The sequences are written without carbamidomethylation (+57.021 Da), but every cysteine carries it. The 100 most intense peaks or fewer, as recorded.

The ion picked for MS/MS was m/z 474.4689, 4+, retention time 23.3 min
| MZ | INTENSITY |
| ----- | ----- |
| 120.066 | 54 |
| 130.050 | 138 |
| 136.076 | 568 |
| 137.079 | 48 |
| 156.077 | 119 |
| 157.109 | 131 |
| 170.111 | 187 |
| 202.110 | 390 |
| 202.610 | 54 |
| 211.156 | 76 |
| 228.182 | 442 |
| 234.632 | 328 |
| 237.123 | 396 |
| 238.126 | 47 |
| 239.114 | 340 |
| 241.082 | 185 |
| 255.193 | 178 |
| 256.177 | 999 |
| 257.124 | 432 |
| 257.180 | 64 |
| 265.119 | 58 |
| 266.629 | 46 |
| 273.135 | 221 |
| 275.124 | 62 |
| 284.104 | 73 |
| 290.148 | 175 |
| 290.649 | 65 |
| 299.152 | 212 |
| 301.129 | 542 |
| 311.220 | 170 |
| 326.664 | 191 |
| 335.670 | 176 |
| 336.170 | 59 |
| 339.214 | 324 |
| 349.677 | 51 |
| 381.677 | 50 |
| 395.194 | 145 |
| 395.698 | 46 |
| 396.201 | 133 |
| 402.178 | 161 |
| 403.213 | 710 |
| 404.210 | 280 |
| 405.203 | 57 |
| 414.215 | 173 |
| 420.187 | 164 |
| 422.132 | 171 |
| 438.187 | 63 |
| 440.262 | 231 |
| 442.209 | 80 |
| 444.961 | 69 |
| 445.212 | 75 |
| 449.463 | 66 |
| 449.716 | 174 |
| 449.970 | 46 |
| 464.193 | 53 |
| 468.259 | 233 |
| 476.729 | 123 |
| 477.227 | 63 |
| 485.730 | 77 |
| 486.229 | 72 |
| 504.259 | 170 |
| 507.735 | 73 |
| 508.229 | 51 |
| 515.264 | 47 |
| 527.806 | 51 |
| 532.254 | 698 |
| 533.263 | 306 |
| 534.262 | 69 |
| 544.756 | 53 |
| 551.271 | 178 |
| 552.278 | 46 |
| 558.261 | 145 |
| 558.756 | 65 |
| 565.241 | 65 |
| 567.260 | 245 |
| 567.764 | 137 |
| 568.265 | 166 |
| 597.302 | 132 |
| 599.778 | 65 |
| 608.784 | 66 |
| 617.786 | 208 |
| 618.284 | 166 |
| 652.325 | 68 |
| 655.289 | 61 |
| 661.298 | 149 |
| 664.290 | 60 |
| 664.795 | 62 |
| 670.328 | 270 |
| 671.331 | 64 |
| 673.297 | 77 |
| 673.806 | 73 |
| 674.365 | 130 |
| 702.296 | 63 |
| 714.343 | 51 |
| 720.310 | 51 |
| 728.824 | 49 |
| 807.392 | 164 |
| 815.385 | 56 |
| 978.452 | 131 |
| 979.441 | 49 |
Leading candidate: RVM[Oxidation]EETYYHHIYHT
Confidence: 99%
Error: -0.2 ppm; Matched intensity: 70%; Organism: Homo sapiens; Precursor neutral mass: 1893.846 Da; Residues the ladder does not order: R1-V2, H10-I11
Explained peaks: y1 120.066, imm. Y 136.076, imm. Y M+1 137.079, b3++ 202.110, b3++ M+1 202.610, a2 228.182, TY-CO internal 237.123, TY-CO internal M+1 238.126, y2-H2O 239.114, b2 256.177, y2 257.124, b2 M+1 257.180, TY internal 265.119, b4++ 266.629, YH-CO internal 273.135, HH internal 275.124, YH internal 301.129, y5-H2O++ 326.664, y5++ 335.670, y5++ M+1 336.170, b3-CH4SO 339.214, b6++ 381.677, y6-H2O++ 395.194, y6-H2O++ M+1 395.698, y3-H2O 402.178, b3 403.213, HIY internal 414.215, y3 420.187, YHH internal 438.187, YYH internal 464.193, b4-CH4SO 468.259, y7-H2O++ 476.729, y7-H2O++ M+1 477.227, y7++ 485.730, y7++ M+1 486.229, a4 504.259, y4-H2O 515.264, b4 532.254, b4 M+1 533.263, b4 M+2 534.262, YHHI internal 551.271, YHHI internal M+1 552.278, y8-H2O++ 558.261, TYYH internal 565.241, y8++ 567.260, y8++ M+1 567.764, y8++ M+2 568.265, b5-CH4SO 597.302, y9-H2O++ 608.784, y9++ 617.786, y9++ M+1 618.284, y5-H2O 652.325, b5 661.298, y5 670.328, y5 M+1 671.331, y6 807.392

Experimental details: organism=Homo sapiens. Experimental condition: method: LC-MS/MS Q Exactive. MS2 fragmentation method: HCD.